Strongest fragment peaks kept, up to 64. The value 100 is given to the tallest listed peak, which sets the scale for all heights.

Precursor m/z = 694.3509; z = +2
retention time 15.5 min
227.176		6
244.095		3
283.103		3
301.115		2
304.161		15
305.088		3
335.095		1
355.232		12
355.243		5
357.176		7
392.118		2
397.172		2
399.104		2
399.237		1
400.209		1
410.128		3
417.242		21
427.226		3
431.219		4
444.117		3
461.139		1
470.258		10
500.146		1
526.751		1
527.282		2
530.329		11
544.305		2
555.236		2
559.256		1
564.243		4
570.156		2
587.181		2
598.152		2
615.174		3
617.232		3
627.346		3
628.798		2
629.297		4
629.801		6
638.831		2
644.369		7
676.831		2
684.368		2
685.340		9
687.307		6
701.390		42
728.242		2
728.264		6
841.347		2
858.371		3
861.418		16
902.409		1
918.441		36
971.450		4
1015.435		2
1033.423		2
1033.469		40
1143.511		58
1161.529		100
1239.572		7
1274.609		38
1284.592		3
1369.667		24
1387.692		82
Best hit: LLQDGC[+57.0215]GNLLER
Estimated probability: 99%
Mods: carbamidomethylation on C6 | Precursor mass error: -3.8 ppm | Backbone bonds with an ion: 10 of 11 | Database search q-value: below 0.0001 | From protein: Protein tyrosine phosphatase (Amuc_0736, B2UQ37) | Location: 146-157 | Residues the ladder does not order: E11-R12
Marked peaks:
227.176 b(2)
301.115 internal QDG
304.161 y(2)
355.232 b(3)
357.176 internal LQD
399.237 y(3)-H2O
417.242 y(3)
431.219 y(7)++
461.139 internal QDGC[+57.0215]
470.258 b(4)
527.282 b(5)
530.329 y(4)
627.346 y(5)-NH3
628.798 y(11)-H2O++
629.297 y(11)-NH3++
629.801 y(11)-NH3++ 13C
644.369 y(5)
684.368 y(6)-NH3
685.340 precursor-H2O++
687.307 b(6)
701.390 y(6)
841.347 b(8)-NH3
858.371 b(8)
861.418 y(7)
918.441 y(8)
971.450 b(9)
1033.469 y(9)
1143.511 y(10)-H2O
1161.529 y(10)
1274.609 y(11)
1387.692 precursor

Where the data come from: Sample organism: Akkermansia muciniphila ATCC BAA-835. The sample: strain: ATCC BAA-835; treatment: monoculture; medium: BHI base medium; material: cell pellet; time: 24 h. Enzyme used for proteolysis: trypsin. Recorded on timsTOF Pro.